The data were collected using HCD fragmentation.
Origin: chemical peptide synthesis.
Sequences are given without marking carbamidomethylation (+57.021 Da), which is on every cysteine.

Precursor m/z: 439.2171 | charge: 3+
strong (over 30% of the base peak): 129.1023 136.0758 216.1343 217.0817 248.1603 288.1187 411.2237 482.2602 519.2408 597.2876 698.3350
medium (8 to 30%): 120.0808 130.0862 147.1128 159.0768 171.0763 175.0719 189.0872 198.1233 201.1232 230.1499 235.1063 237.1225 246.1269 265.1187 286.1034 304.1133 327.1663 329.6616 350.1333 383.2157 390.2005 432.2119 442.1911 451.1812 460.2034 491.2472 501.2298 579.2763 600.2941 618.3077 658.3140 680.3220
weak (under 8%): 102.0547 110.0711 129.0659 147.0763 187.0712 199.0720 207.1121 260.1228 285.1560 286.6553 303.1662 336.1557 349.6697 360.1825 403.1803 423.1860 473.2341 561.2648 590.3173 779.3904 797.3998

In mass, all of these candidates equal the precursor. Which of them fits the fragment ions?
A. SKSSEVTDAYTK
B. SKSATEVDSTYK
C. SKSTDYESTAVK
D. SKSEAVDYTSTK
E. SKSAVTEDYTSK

A = SKSSEVTDAYTK.

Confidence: very high, 99%
Matched peaks: 102.0547 [imm. E], 129.1023 [y1-H2O], 130.0862 [y1-NH3], 136.0758 [imm. Y], 147.0763 [internal SS-CO], 147.1128 [y1], 159.0768 [internal DA-CO], 175.0719 [internal SS], 187.0712 [internal DA], 189.0872 [internal SE-CO], 198.1233 [b2-H2O], 199.0720 [internal SE-H2O], 201.1232 [internal VT], 207.1121 [internal AY-CO], 216.1343 [b2], 217.0817 [internal SE], 230.1499 [y2-H2O], 235.1063 [internal AY], 237.1225 [internal YT-CO], 248.1603 [y2], 260.1228 [b5^2+], 265.1187 [internal YT], 285.1560 [b3-H2O], 286.1034 [internal SSE-H2O], 288.1187 [internal TDA], 303.1662 [b3], 304.1133 [internal SSE], 336.1557 [internal AYT], 349.6697 [y6^2+], 350.1333 [internal DAY], 360.1825 [b7^2+], 390.2005 [b4], 403.1803 [internal SSEV], 411.2237 [y3], 432.2119 [internal KSSE], 451.1812 [internal TDAY], 482.2602 [y4], 491.2472 [a5], 501.2298 [b5-H2O], 519.2408 [b5], 579.2763 [y5-H2O], 590.3173 [a6], 597.2876 [y5], 600.2941 [b6-H2O], 618.3077 [b6], 680.3220 [y6-H2O], 698.3350 [y6], 779.3904 [y7-H2O], 797.3998 [y7]